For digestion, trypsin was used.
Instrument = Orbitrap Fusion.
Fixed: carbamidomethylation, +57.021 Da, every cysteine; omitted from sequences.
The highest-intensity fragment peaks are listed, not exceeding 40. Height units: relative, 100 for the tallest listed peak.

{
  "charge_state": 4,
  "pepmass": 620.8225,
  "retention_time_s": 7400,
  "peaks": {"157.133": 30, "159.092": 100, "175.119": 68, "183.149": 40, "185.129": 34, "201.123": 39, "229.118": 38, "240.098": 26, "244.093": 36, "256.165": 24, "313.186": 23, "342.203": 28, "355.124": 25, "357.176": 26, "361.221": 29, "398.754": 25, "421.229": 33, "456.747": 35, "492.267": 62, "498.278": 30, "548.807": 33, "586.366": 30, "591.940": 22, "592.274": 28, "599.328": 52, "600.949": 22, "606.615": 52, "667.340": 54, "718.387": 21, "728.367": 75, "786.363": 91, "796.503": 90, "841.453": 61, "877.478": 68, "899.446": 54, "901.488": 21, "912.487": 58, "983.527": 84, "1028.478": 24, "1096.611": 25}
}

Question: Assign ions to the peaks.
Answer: 175.119: y1+ +R, 361.221: y3+ +SV, 498.278: y4+ +H, 599.328: y5+ +T, 728.367: y6+ +E, 841.453: y7+ +L, 421.229: y7++, 912.487: y8+ +A, 456.747: y8++, 983.527: y9+ +A, 492.267: y9++, 1096.611: y10+ +L, 548.807: y10++, 786.363: b8+, 899.446: b9+ +I, 718.387: y13-NH3++, 157.133: int LA-CO, 185.129: int LA, 201.123: int DI-CO, 229.118: int DI, 244.093: int QD, 256.165: int LAA, 342.203: int DLL, 357.176: int QDL

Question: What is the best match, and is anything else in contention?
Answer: SGPVKDSDIEQDLLAALETHSVR
Conf.: 99%

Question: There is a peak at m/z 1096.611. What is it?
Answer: It is y10+ at m/z 1096.611: the last 10 residues (LAALETHSVR), charge 1+.

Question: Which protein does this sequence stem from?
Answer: Ribosomal RNA small subunit methyltransferase I (rsmI, Q5LWE3, Ruegeria pomeroyi), residues 236 to 258.

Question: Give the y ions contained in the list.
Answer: y1, y3, y4, y5, y6, y7, y8, y9 and y10.